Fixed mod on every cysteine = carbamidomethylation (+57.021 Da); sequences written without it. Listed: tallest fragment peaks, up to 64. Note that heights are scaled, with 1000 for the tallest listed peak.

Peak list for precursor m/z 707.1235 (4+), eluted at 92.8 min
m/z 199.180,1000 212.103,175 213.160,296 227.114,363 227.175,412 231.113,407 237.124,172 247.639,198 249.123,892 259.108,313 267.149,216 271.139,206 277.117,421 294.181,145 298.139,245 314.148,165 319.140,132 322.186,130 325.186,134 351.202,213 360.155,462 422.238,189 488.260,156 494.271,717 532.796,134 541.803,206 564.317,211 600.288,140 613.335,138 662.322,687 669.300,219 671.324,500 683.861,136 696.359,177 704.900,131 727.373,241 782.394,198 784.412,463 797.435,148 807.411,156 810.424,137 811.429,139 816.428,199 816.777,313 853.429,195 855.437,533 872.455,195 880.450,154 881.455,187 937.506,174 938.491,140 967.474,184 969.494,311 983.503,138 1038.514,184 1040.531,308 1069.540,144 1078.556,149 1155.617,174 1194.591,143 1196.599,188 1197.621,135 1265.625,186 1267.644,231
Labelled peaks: y2 +YH (319.140), y4 +H[Oxidation]K (600.288), y5 +A (671.324), y6 +L (784.412), y7 +A (855.437), y8 +N (969.494), y9 +A (1040.531), y11 +GV (1196.599), y12 +A (1267.644), y13++ +V (683.861), y15++ +KV (797.435), y23+++ (816.777), b2 +EF (277.117), y20-NH3++ (1069.540), b2-H2O (259.108), b3-H2O (360.155), a2 (249.123), internal-QAA (271.139), internal-PPV (294.181), internal-PVQ (325.186), internal-PPVQ (422.238), internal-PPVQAA (564.317)
Peptide matches: {"EFTPPVQAAYQKVVAGVANALAH[Oxidation]KYH": 0.70}

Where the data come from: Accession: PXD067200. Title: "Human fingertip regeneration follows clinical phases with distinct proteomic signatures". This one is from Homo sapiens. Conditions of this sample: material: wound fluid; clinical group: fingertip amputation wound; treatment: silicone finger cap. The proteins had been digested by trypsin. These spectra were measured on Q Exactive HF.